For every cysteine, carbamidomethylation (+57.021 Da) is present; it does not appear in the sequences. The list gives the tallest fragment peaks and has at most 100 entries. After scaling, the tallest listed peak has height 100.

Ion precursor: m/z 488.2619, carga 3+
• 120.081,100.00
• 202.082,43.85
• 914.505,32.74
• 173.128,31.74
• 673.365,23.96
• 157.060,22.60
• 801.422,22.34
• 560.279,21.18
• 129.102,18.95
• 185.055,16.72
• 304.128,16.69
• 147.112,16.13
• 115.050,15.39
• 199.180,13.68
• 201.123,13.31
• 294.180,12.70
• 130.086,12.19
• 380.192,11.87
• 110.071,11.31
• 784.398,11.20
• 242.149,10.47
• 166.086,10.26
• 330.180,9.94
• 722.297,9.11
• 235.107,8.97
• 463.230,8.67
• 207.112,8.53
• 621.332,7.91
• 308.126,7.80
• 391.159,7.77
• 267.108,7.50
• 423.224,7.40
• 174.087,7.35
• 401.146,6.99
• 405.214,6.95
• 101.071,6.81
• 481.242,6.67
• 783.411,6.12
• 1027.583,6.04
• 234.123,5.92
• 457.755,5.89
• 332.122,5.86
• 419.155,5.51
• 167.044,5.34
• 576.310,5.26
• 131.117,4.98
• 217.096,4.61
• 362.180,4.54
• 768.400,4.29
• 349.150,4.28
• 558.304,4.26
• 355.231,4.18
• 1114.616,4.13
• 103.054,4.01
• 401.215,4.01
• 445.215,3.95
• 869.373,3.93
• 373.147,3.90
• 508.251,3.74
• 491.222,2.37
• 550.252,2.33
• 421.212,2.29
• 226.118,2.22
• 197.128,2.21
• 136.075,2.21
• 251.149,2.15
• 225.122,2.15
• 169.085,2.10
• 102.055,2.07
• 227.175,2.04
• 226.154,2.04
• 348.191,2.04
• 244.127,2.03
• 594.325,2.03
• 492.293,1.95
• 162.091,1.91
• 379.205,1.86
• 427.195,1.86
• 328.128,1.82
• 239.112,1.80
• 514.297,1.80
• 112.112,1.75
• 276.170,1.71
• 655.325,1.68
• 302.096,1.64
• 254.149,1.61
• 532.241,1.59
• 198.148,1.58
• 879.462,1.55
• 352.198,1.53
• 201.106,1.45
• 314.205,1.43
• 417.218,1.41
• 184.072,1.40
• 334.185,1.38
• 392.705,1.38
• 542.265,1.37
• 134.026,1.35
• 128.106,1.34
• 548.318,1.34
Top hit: SNFSILQLHEFK 99%
Mods: none
Theoretical neutral mass: 1461.7616 Da
Mass error: +1.5 ppm
Bond coverage: 10 of 11
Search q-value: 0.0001
Taxon: Mus musculus
Measured neutral mass: 1461.764 Da
Order not fixed by the main ion series: S1-N2
Peak assignments:
y1 +K: 147.112
y2 +F: 294.180
y3 +E: 423.224
y4 +H: 560.279
y5 +L: 673.365
y6 +Q: 801.422
y6^2: 401.215
y7 +L: 914.505
y7^2: 457.755
y8 +I: 1027.583
y8^2: 514.297
y9 +S: 1114.616
b2 +SN: 202.082
b3 +F: 349.150
y1-H2O: 129.102
y1-NH3: 130.086
y2-H2O: 276.170
y3-H2O: 405.214
y4-H2O: 542.265
y6-H2O: 783.411
y6-NH3: 784.398
y6-NH3^2: 392.705
b2-H2O: 184.072
b2-NH3: 185.055
b3-NH3: 332.122
b4-NH3: 419.155
b5-NH3: 532.241
a2: 174.087
int. SI-CO: 173.128
int. IL-CO: 199.180
int. SI: 201.123
int. FS-CO: 207.112
int. FS-H2O: 217.096
int. IL: 227.175
int. FS: 235.107
int. HE-CO: 239.112
int. LQ: 242.149
int. LH: 251.149
int. HE: 267.108
int. SIL: 314.205
int. FSI-H2O: 330.180
int. FSI: 348.191
int. ILQ: 355.231
int. LHE-H2O: 362.180
int. QLH: 379.205
int. LHE: 380.192
int. LQLH: 492.293
int. QLHE: 508.251
immonium Q: 101.071
immonium E: 102.055
immonium H: 110.071
immonium F: 120.081

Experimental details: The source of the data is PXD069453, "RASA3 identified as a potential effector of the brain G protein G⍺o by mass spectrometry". The sample under study is from Mus musculus. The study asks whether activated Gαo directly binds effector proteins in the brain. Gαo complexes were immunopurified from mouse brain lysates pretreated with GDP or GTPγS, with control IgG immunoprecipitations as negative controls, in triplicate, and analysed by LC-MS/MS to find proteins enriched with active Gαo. Recorded for this sample: material: whole brain lysate immunoprecipitate; treatment: anti-Gαo IP, GDP; dose: 100 µM nucleotide; extract: gel plug in-gel tryptic digest. Enzymatic digestion was performed using trypsin. Run on Q Exactive Plus.